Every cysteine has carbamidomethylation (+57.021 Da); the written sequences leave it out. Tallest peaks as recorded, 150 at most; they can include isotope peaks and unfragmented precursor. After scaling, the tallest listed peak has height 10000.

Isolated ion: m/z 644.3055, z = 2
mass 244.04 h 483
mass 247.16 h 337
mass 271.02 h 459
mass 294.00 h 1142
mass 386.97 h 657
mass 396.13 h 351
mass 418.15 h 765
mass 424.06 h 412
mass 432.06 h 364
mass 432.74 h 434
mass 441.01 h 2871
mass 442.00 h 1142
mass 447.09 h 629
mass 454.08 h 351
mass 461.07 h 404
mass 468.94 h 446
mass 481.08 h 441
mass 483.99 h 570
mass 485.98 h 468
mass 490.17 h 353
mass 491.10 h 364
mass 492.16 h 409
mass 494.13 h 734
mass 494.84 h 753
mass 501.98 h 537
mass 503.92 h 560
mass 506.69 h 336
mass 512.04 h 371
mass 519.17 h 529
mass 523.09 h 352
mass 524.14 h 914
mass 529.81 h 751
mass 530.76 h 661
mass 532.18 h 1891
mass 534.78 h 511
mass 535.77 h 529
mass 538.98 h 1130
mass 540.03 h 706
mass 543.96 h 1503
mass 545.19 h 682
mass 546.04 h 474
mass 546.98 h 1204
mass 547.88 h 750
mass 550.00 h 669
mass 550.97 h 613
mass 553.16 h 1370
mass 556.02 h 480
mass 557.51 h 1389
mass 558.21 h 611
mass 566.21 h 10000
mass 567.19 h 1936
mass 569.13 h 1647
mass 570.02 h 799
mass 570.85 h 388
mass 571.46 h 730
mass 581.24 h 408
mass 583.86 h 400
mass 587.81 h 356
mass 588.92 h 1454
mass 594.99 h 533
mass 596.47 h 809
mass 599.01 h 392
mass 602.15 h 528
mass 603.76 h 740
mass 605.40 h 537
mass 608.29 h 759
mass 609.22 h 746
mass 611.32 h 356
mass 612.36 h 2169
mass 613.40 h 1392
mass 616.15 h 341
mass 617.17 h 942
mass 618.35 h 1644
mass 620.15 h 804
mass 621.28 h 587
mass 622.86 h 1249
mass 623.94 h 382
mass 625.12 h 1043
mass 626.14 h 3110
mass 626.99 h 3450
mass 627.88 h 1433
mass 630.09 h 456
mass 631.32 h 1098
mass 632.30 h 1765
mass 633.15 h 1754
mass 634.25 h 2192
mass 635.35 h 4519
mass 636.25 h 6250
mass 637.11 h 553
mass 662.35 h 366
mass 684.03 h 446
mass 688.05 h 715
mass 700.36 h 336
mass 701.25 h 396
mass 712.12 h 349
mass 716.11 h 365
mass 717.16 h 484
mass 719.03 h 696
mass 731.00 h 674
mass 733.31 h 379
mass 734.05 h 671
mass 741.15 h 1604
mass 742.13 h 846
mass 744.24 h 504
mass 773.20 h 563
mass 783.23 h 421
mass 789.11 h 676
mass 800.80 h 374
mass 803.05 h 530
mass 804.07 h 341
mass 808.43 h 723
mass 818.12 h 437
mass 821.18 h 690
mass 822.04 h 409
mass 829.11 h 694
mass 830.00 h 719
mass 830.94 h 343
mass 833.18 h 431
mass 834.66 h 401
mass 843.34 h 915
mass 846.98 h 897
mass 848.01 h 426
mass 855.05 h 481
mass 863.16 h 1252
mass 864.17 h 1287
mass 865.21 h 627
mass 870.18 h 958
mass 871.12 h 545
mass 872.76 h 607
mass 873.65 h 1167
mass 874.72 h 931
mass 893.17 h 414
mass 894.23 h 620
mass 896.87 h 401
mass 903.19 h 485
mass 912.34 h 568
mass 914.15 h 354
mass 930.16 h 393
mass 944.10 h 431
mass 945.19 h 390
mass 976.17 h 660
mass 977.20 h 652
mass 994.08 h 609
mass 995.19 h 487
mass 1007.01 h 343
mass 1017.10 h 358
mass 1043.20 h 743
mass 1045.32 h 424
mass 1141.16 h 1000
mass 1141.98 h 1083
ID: GVNM(ox)ETAQFFK (0.98)
PTMs: oxidation on M4
Chemical formula: C57H86N14O18S
Cleavages seen: 8 of 10
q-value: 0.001
Observed mass: 1286.596 Da
Fragment annotation: b3 = 271.02 | y2 = 294.00 | y3 = 441.01 | y3+i = 442.00 | b5 = 546.98 | y9(2+) = 566.21 | y4 = 569.13 | y4+i = 570.02 | b6-H2O = 630.09 | parent-H2O(2+) = 635.35 | parent-NH3(2+) = 636.25 | b7 = 719.03 | y6 = 741.15 | y6+i = 742.13 | b8-H2O = 829.11 | b8 = 846.98 | b8+i = 848.01 | y7 = 870.18 | y7+i = 871.12 | b10 = 1141.16

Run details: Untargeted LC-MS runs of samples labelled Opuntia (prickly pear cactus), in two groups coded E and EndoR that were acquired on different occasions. The digesting enzyme was trypsin. How were the ions fragmented? By CID. Expect fragment mass errors of up to 0.5 m/z.